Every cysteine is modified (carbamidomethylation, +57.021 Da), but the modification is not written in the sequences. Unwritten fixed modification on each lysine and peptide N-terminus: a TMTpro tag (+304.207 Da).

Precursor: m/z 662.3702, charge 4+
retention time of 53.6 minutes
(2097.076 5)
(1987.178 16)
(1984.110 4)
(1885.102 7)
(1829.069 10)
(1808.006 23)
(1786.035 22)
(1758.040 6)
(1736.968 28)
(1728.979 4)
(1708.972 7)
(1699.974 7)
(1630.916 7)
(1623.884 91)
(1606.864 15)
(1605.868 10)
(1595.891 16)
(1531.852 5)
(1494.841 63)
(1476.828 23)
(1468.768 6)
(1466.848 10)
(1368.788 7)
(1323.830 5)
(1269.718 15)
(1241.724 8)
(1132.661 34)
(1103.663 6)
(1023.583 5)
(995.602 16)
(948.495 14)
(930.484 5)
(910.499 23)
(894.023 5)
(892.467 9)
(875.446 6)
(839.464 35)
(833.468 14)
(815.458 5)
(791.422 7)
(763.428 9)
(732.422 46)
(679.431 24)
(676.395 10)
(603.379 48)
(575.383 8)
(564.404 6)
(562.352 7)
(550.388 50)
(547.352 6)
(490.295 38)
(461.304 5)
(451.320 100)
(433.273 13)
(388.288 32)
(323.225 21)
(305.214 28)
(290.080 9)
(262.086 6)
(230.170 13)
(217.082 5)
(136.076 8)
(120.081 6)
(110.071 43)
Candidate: QGLETDNKELACEVK
ID confidence: confident, 99%
Other possibilities: -
Mods: only the fixed ones
Formula: C95[13C]21H195N23[15N]6O37S
Precursor error: +0.0 ppm
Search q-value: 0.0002
Protein: Myosin-10 (Myh10, Q9JLT0)
Position in protein: 1227-1241
Organism: Rattus norvegicus
Identified fragments:
(2097.076 5) = b13
(1987.178 16) = unassigned
(1984.110 4) = unassigned
(1885.102 7) = unassigned
(1829.069 10) = unassigned
(1808.006 23) = b11
(1786.035 22) = unassigned
(1758.040 6) = unassigned
(1736.968 28) = b10
(1728.979 4) = unassigned
(1708.972 7) = a10
(1699.974 7) = unassigned
(1630.916 7) = unassigned
(1623.884 91) = b9
(1606.864 15) = b9-NH3
(1605.868 10) = b9-H2O
(1595.891 16) = a9
(1531.852 5) = unassigned
(1494.841 63) = b8
(1476.828 23) = b8-H2O
(1468.768 6) = unassigned
(1466.848 10) = a8
(1368.788 7) = unassigned
(1323.830 5) = unassigned
(1269.718 15) = unassigned
(1241.724 8) = unassigned
(1132.661 34) = unassigned
(1103.663 6) = unassigned
(1023.583 5) = y6
(995.602 16) = unassigned
(948.495 14) = b6
(930.484 5) = b6-H2O
(910.499 23) = y5
(894.023 5) = unassigned
(892.467 9) = unassigned
(875.446 6) = unassigned
(839.464 35) = y4
(833.468 14) = b5
(815.458 5) = b5-H2O
(791.422 7) = DNKE internal
(763.428 9) = TDNK internal
(732.422 46) = b4
(679.431 24) = y3
(676.395 10) = NKE internal
(603.379 48) = b3
(575.383 8) = a3
(564.404 6) = unassigned
(562.352 7) = KE internal
(550.388 50) = y2
(547.352 6) = NK internal
(490.295 38) = b2
(461.304 5) = unassigned
(451.320 100) = y1
(433.273 13) = b1
(388.288 32) = unassigned
(323.225 21) = unassigned
(305.214 28) = tag ion
(290.080 9) = CE internal
(262.086 6) = CE-CO internal
(230.170 13) = unassigned
(217.082 5) = TD internal
(136.076 8) = unassigned
(120.081 6) = unassigned
(110.071 43) = unassigned

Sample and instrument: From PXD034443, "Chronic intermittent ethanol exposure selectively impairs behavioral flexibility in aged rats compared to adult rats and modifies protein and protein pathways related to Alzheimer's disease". Sample species: Rattus norvegicus. The sample: material: hippocampus; time: young adult (8 weeks old at start); tmt mix: ethanol gavage and water gavage rats; fraction: 21. The peptides come from proteins digested with trypsin. Acquisition was done on Q Exactive HF.